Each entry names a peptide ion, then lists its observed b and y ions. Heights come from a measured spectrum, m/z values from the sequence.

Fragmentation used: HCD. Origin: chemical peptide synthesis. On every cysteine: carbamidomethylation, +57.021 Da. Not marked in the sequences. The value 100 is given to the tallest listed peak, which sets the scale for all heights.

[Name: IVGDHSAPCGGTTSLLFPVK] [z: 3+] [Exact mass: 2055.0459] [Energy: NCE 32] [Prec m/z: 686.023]
147.113 32.86 (y1)
213.160 12.98 (b2)
343.234 100.00 (y3)
385.208 7.81 (b4)
490.302 38.55 (y4)
522.267 6.06 (b5)
603.386 19.98 (y5)
680.336 54.69 (b7)
688.866 8.05 (y13++)
716.471 34.11 (y6)
803.503 40.72 (y7)
836.430 14.38 (y16++)
904.550 20.52 (y8)
937.420 10.31 (b9)
1005.598 7.37 (y9)
1051.463 7.77 (b11)
1119.641 18.62 (y11)
1376.724 6.17 (y13)
END

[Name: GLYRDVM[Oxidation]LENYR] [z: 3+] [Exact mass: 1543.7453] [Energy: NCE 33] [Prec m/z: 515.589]
171.113 14.60 (b2)
175.119 15.88 (y1)
338.182 10.34 (y2)
347.680 1.77 (y5++)
352.690 4.32 (b6++)
421.197 3.30 (y6++)
426.208 6.06 (b7++)
452.225 57.81 (y3)
490.277 4.84 (b4)
581.268 72.22 (y4)
605.304 31.84 (b5)
606.296 18.93 (y9++)
687.827 100.00 (y10++)
694.352 88.43 (y5)
704.373 46.88 (b6)
841.387 9.23 (y6)
851.408 28.96 (b7)
964.492 4.14 (b8)
1055.483 2.14 (y8)
END

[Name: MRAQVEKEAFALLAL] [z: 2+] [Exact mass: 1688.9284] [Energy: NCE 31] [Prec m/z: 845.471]
132.102 13.21 (y1)
203.139 18.66 (y2)
288.149 17.94 (b2)
316.223 8.50 (y3)
359.186 5.49 (b3)
422.229 2.89 (b7++)
486.750 12.54 (b8++)
487.245 36.16 (b4)
522.269 31.74 (b9++)
586.313 57.52 (b5)
595.803 17.42 (b10++)
631.322 49.29 (b11++)
687.864 100.00 (b12++)
715.356 83.35 (b6)
744.406 38.92 (b13++)
779.924 23.77 (b14++)
843.451 32.23 (b7)
972.493 28.03 (b8)
1043.530 32.64 (b9)
1190.599 15.17 (b10)
1261.636 15.65 (b11)
1374.720 12.30 (b12)
END

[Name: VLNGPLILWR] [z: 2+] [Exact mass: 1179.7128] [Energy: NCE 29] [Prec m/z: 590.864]
175.119 6.64 (y1)
213.160 34.33 (b2)
327.203 6.86 (b3)
361.198 12.90 (y2)
384.224 4.64 (b4)
399.255 18.86 (y6++)
427.766 3.52 (y7++)
474.282 26.44 (y3)
484.787 5.51 (y8++)
541.329 2.93 (y9++)
587.366 14.49 (y4)
594.361 0.84 (b6)
700.450 5.19 (y5)
707.445 0.36 (b7)
797.503 36.74 (y6)
854.525 45.46 (y7)
968.568 100.00 (y8)
1006.608 0.28 (b9)
1081.652 6.19 (y9)
END

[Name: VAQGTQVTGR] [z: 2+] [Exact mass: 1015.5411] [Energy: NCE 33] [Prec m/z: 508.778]
171.113 18.65 (b2)
175.119 3.24 (y1)
232.140 9.32 (y2)
280.661 1.05 (y5++)
299.171 5.40 (b3)
331.185 0.92 (y6++)
333.188 28.91 (y3)
356.193 1.45 (b4)
423.725 6.19 (y8++)
432.257 20.87 (y4)
459.244 2.32 (y9++)
560.315 17.63 (y5)
585.299 1.14 (b6)
661.363 19.46 (y6)
718.384 100.00 (y7)
846.443 38.62 (y8)
917.480 17.31 (y9)
END

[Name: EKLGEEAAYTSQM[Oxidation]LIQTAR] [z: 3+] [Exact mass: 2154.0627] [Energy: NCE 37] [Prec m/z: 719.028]
175.119 54.10 (y1)
246.156 17.61 (y2)
258.145 13.39 (b2)
347.204 42.75 (y3)
371.229 16.30 (b3)
475.262 100.00 (y4)
546.764 3.22 (b10++)
557.293 6.37 (b5)
588.346 98.54 (y5)
686.336 6.18 (b6)
701.430 94.92 (y6)
757.373 8.61 (b7)
828.410 25.95 (b8)
848.466 24.34 (y7)
955.464 3.32 (b17++)
976.524 33.50 (y8)
991.473 13.56 (b9)
1063.556 6.20 (y9)
1164.604 6.69 (y10)
1179.553 3.40 (b11)
1327.667 2.66 (y11)
END

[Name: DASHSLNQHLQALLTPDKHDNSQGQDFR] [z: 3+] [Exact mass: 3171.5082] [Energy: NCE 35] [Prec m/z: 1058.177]
175.119 17.21 (y1)
187.071 5.24 (b2)
322.187 100.00 (y2)
411.162 18.04 (b4)
437.214 4.18 (y3)
495.723 16.31 (b9++)
498.194 26.03 (b5)
552.265 16.26 (b10++)
565.273 5.59 (y4)
602.260 12.32 (y10++)
611.278 8.34 (b6)
616.294 26.46 (b11++)
622.294 12.17 (y5)
651.813 25.85 (b12++)
666.308 9.78 (y11++)
708.355 3.35 (b13++)
725.321 9.33 (b7)
750.353 6.39 (y6)
772.348 8.40 (y13++)
822.872 6.63 (y14++)
837.385 13.61 (y7)
853.380 19.07 (b8)
951.428 42.50 (y8)
971.474 2.86 (y17++)
990.439 13.16 (b9)
1066.455 34.50 (y9)
1103.523 6.83 (b10)
1203.514 22.52 (y10)
1231.581 8.55 (b11)
1302.619 7.69 (b12)
1304.629 3.77 (b24++)
1331.609 16.10 (y11)
1415.703 4.71 (b13)
1446.636 4.72 (y12)
1543.688 21.52 (y13)
1644.736 9.62 (y14)
END

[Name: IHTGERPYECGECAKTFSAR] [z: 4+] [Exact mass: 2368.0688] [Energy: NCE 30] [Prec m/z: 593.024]
175.119 2.79 (y1)
251.150 40.01 (b2)
352.198 4.24 (b3)
470.737 4.53 (y8++)
480.257 5.63 (y4)
538.262 3.67 (b5)
542.265 3.02 (b9++)
581.304 21.31 (y5)
643.784 3.34 (y11++)
673.300 15.31 (y17+++)
706.983 100.00 (y18+++)
708.306 3.65 (y12++)
709.399 5.76 (y6)
715.312 3.99 (b12++)
752.669 5.02 (y19+++)
780.436 2.51 (y7)
795.327 12.15 (b13++)
END

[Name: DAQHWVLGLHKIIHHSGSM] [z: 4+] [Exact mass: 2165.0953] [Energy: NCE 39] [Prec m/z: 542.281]
150.058 100.00 (y1)
187.071 27.44 (b2)
226.598 3.18 (b4++)
237.090 22.86 (y2)
315.130 8.45 (b3)
319.638 3.36 (b5++)
381.144 1.36 (y4)
452.189 47.17 (b4)
477.263 3.03 (y13+++)
505.266 5.67 (y9++)
510.285 1.73 (y14+++)
518.203 29.88 (y5)
572.312 1.64 (y15+++)
573.795 15.48 (y10++)
579.296 3.82 (b10++)
595.994 6.53 (b15+++)
617.998 3.37 (y16+++)
625.004 3.24 (b16+++)
638.268 37.21 (b5)
643.344 12.79 (b11++)
644.011 4.70 (b17+++)
655.262 14.81 (y6)
658.848 16.83 (y12++)
699.886 5.53 (b12++)
715.390 13.55 (y13++)
737.337 29.54 (b6)
756.428 4.76 (b13++)
764.924 5.34 (y14++)
768.346 9.08 (y7)
824.957 3.69 (b14++)
850.421 5.20 (b7)
857.964 4.99 (y15++)
881.430 13.05 (y8)
907.442 9.89 (b8)
1009.525 9.56 (y9)
1020.526 5.45 (b9)
END

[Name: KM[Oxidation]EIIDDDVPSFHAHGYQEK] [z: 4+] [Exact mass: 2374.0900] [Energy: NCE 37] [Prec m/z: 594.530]
147.113 14.76 (y1)
276.155 10.92 (y2)
373.691 1.07 (b6++)
381.182 3.85 (y6++)
404.214 6.60 (y3)
405.180 7.86 (b3)
416.701 0.81 (y7++)
431.205 0.68 (b7++)
434.207 21.01 (y11+++)
485.230 20.01 (y8++)
515.241 0.61 (b13+++)
518.264 42.09 (b4)
538.252 1.01 (b9++)
558.765 17.40 (y9++)
602.281 34.06 (y10++)
624.299 32.13 (y5)
631.348 28.81 (b5)
650.807 100.00 (y11++)
700.341 4.82 (y12++)
746.375 11.12 (b6)
757.855 0.64 (y13++)
761.358 32.28 (y6)
772.359 1.67 (b13++)
815.368 3.26 (y14++)
832.395 28.76 (y7)
861.402 6.62 (b7)
929.424 1.02 (y16++)
969.454 13.09 (y8)
976.429 45.34 (b8)
1075.498 1.48 (b9)
1116.522 3.52 (y9)
1203.554 4.25 (y10)
1300.607 4.10 (y11)
END

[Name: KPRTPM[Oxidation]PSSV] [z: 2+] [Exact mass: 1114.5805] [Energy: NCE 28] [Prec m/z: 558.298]
118.086 2.97 (y1)
205.118 19.76 (y2)
226.155 3.33 (b2)
292.150 2.95 (y3)
364.200 18.74 (b6++)
382.256 7.29 (b3)
389.203 75.10 (y4)
412.726 10.44 (b7++)
456.242 100.00 (b8++)
483.304 8.12 (b4)
494.250 13.95 (y9++)
499.758 72.75 (b9++)
580.357 2.19 (b5)
633.291 7.63 (y6)
727.392 97.36 (b6)
734.339 3.55 (y7)
890.440 10.21 (y8)
911.477 8.12 (b8)
987.493 60.99 (y9)
998.509 2.42 (b9)
END

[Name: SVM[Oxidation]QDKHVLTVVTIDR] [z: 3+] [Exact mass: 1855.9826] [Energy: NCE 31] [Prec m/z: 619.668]
175.119 26.90 (y1)
187.108 28.12 (b2)
403.230 6.84 (y3)
421.695 20.15 (b7++)
471.229 33.45 (b8++)
504.278 40.19 (y4)
527.771 10.20 (b9++)
578.295 10.51 (b10++)
603.346 73.68 (y5)
702.414 38.04 (y6)
803.462 100.00 (y7)
835.948 38.48 (y14++)
916.546 60.30 (y8)
1015.615 8.62 (y9)
END